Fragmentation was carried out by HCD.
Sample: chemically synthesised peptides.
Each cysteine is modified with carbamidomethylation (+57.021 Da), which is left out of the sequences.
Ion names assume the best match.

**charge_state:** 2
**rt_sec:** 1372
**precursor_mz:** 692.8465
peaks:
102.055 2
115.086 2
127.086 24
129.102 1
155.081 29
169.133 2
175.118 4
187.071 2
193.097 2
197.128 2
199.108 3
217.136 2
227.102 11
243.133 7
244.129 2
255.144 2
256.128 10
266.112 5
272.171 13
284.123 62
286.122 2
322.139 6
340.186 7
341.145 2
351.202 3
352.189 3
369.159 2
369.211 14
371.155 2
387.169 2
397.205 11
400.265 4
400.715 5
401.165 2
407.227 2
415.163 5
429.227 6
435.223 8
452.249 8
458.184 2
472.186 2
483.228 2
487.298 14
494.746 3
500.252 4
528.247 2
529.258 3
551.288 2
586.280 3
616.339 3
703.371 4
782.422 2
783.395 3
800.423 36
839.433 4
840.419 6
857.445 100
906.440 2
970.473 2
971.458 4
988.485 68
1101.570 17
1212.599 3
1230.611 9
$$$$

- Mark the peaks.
  857.445 is y8, 988.485 is y9, 284.123 is b3, 800.423 is y7, 155.081 is b2, 127.086 is a2, 1101.570 is y10, 369.211 is a4, 487.298 is y4, 272.171 is y2, 397.205 is b4, 227.102 is internal-PE, 256.128 is a3, 1230.611 is y11, 243.133 is internal-EL, 340.186 is internal-PEL, 840.419 is y8-NH3, 429.227 is y8²⁺, 266.112 is b3-H2O, 400.715 is y7²⁺, 703.371 is y6, 175.118 is y1, 839.433 is y8-H2O, 971.458 is y9-NH3, 500.252 is a5, 400.265 is y3, 616.339 is y5, 494.746 is y9²⁺, 199.108 is internal-PE-CO, 352.189 is y6²⁺, 783.395 is y7-NH3, 529.258 is internal-PSESK, 1212.599 is y11-H2O, 255.144 is y2-NH3, 970.473 is y9-H2O, 551.288 is y10²⁺, 528.247 is b5, 102.055 is immonium E, 371.155 is internal-GPSE, 401.165 is internal-PSES, 286.122 is internal-MGP

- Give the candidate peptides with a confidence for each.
  GPELMGPSESKPR (almost certain)

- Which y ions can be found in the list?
  y1, y2, y3, y4, y5, y6, y7, y8, y9, y10 and y11.

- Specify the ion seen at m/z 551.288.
  The ion y10²⁺ gives the peak at m/z 551.288; it corresponds to the last 10 residues (LMGPSESKPR), charge 2+.